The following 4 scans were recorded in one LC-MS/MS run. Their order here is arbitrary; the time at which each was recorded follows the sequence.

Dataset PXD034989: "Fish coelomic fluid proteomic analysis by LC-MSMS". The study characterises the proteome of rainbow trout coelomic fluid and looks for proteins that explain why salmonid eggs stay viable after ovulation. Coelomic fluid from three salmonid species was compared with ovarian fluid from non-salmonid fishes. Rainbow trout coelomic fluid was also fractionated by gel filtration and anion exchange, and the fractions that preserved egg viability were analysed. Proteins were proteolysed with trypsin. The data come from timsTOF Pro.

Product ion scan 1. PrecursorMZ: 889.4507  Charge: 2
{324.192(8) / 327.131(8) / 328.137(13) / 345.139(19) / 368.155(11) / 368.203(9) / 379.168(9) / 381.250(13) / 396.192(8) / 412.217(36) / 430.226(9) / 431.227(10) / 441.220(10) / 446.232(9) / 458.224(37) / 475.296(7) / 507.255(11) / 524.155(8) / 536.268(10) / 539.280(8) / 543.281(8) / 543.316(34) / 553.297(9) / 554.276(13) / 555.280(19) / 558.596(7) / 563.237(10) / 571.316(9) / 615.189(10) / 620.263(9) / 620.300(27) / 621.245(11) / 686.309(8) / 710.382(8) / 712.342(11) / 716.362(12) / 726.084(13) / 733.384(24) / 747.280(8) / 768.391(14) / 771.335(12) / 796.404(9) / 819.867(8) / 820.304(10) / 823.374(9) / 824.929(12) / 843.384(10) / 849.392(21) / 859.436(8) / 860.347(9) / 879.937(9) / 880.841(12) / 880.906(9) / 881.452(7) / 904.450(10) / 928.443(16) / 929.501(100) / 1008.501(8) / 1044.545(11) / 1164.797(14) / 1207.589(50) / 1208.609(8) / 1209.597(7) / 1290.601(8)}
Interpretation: ETNLLYDPVISSNANK
Reliability: 0.99
Alternatives: -
Explained peaks: y9 (929.501) | y11 (1207.589) | b4 (458.224) | a5 (543.316) | y6 (620.300) | y7 (733.384) | b7 (849.392) | b3 (345.139) | b8-18 (928.443) | b5-17 (554.276) | y15^2 (824.929) | b6-18 (716.362) | y10 (1044.545) | b5 (571.316) | y4 (446.232) | b5-18 (553.297) | a4 (430.226) | b3-18 (327.131)
Elution time: 64.1 minutes

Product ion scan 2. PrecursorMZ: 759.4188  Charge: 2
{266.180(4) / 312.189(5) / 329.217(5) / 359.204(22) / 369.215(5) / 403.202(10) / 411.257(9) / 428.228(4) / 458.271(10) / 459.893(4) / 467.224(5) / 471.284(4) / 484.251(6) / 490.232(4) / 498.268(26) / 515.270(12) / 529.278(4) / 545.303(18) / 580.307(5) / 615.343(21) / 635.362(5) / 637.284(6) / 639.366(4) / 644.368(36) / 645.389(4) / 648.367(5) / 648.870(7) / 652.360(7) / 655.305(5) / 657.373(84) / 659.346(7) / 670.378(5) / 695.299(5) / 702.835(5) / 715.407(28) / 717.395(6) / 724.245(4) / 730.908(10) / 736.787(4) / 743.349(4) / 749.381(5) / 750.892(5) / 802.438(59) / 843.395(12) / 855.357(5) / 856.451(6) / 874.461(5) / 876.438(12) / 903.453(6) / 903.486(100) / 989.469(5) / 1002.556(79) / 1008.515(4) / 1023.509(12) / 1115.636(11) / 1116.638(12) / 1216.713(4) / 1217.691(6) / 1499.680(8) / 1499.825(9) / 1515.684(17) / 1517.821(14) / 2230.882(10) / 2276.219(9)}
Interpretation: GFPTIVTSAVSVPSR
Reliability: 0.99
Alternatives: -
Explained peaks: y9 (903.486) | y13^2 (657.373) | y10 (1002.556) | y8 (802.438) | y6 (644.368) | y7 (715.407) | b5-18 (498.268) | y3 (359.204) | b6 (615.343) | y5 (545.303) | p (1517.821) | y11 isotope (1116.638) | y11 (1115.636) | y14^2 (730.908) | y4 (458.271) | int PTIV (411.257) | y13-18^2 isotope (648.870) | b9-18 (856.451) | int PTI (312.189) | b9 (874.461) | y13-18^2 (648.367)
Elution time: 70.2 minutes

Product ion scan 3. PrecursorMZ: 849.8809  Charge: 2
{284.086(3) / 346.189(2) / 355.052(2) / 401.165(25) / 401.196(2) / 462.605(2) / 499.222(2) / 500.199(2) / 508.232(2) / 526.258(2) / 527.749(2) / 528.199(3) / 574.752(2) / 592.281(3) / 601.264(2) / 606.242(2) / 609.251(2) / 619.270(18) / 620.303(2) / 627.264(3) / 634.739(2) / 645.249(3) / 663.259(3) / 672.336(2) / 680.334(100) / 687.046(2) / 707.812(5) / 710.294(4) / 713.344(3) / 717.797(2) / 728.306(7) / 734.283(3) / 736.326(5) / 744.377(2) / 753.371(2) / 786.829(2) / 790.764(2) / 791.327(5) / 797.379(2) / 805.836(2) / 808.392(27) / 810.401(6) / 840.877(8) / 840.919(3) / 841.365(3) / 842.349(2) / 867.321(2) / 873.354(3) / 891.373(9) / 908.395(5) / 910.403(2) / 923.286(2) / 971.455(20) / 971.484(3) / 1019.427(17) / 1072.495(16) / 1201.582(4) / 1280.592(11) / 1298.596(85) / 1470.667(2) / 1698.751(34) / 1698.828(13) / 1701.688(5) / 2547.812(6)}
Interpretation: VEGDPETYQPGSTYR
Reliability: 0.99
Alternatives: -
Explained peaks: y6 (680.334) | y11 (1298.596) | p (1698.751) | y7 (808.392) | b4 (401.165) | y8 (971.455) | int PETYQ (619.270) | b9 (1019.427) | y9 (1072.495) | y11-18 (1280.592) | b8 (891.373) | p-18^2 (840.877) | b7 (728.306) | b7-18 (710.294) | b6 (627.264) | p-17^2 (841.365) | b8-18 (873.354) | b6-18 (609.251) | y4 (526.258) | y9-18^2 (527.749)
Elution time: 32.4 minutes

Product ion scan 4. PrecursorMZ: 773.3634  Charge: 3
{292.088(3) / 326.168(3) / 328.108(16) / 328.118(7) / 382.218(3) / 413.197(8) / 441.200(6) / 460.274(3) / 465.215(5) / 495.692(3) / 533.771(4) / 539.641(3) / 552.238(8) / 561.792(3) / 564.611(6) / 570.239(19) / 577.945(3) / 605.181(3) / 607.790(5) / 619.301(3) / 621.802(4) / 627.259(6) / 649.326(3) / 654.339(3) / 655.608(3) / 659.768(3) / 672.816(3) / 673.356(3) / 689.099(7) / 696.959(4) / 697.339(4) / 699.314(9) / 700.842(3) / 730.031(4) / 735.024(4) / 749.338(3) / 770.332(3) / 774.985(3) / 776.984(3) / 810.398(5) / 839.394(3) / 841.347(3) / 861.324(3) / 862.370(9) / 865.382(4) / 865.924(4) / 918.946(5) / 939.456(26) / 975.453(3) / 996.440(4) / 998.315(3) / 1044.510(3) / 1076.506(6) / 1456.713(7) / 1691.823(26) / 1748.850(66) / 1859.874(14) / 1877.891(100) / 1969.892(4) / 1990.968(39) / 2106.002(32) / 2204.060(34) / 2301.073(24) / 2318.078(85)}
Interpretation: DPDIEGPARPGHTIYFSC(+57.02)TGK
Reliability: 0.99
Alternatives: -
Explained peaks: y17 (1877.891) | p (2318.078) | y16 (1748.850) | y18 (1990.968) | y19 (2106.002) | y17^2 (939.456) | y15 (1691.823) | b5 (570.239) | y17-18 (1859.874) | y7 (862.370) | y6 (699.314) | y5 (552.238) | b14 (1456.713) | b3 (328.118) | b6 (627.259) | y9 (1076.506) | b4 (441.200) | y4 (465.215) | b17-17^2 (918.946) | b15^2 (810.398) | y16-18^2 (865.924) | b12^2 (621.802) | y20^3 (735.024) | y8 (975.453) | y19-18^2 (1044.510) | int GPAR (382.218) | int PDI (326.168)
Elution time: 45.9 minutes